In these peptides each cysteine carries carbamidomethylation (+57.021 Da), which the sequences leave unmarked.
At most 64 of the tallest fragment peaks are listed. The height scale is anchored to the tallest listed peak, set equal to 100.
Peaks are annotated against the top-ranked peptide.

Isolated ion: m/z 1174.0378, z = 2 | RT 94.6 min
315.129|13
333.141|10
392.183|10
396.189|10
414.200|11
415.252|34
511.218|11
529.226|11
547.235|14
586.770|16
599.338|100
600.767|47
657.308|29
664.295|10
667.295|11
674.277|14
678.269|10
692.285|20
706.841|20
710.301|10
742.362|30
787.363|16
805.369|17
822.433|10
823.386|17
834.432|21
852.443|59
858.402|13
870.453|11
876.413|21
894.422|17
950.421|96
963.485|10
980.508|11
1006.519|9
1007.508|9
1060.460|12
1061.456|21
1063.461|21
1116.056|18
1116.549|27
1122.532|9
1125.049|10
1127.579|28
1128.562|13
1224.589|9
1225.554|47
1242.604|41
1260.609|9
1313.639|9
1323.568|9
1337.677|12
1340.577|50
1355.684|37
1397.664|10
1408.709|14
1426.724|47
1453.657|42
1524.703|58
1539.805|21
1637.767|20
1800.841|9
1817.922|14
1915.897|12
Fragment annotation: [(415.25, "y3 +PHR[Label:13C(6)]"), (599.34, "y5 +PS"), (950.42, "y8 +PSS[Phospho]"), (1225.55, "y10 +FQ"), (1340.58, "y11 +D"), (1453.66, "y12 +L"), (1524.70, "y13 +A"), (1800.84, "y15 +YL"), (333.14, "b4"), (547.24, "b6 +VD"), (710.30, "b7 +Y"), (823.39, "b8 +L"), (894.42, "b9 +A"), (1007.51, "b10 +L"), (1122.53, "b11 +D"), (1397.66, "b13 +FQ"), (852.44, "y8-H3PO4"), (980.51, "y9-H3PO4"), (1060.46, "y9-H2O"), (1061.46, "y9-NH3"), (1127.58, "y10-H3PO4"), (1242.60, "y11-H3PO4"), (1355.68, "y12-H3PO4"), (1426.72, "y13-H3PO4"), (1539.81, "y14-H3PO4"), (315.13, "b4-H2O"), (414.20, "b5-H2O"), (529.23, "b6-H2O"), (692.29, "b7-H2O"), (805.37, "b8-H2O"), (876.41, "b9-H2O"), (1125.05, "precursor-H3PO4 2+"), (392.18, "internal-DYL")]
Sequences that fit: {"STGSVDYLALDFQPSS[Phospho]PSPHR[Label:13C(6)]": "90%", "STGSVDYLALDFQPS[Phospho]SPSPHR[Label:13C(6)]": "5%"}
The fragments leave the site open.
Elemental formula: C93[13C]6H150N27O37P; Matched intensity: 65%; Backbone bonds with an ion: 10 of 20; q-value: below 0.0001; Species: Homo sapiens; Measured neutral mass: 2346.061 Da

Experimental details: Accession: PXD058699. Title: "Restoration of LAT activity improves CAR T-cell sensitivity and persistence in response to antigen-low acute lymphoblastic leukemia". Species sampled: Homo sapiens. Experimental condition: strain: Jurkat (CD22BBz CAR clone) co-incubated with NALM6; material: cells; time: 15 min co-incubation; extract: phosphopeptides (TiO2 and Fe-NTA enrichment); fraction: high pH fraction 5. Cleaved with trypsin. Instrument used: Q Exactive HF-X. Fragmentation used: HCD.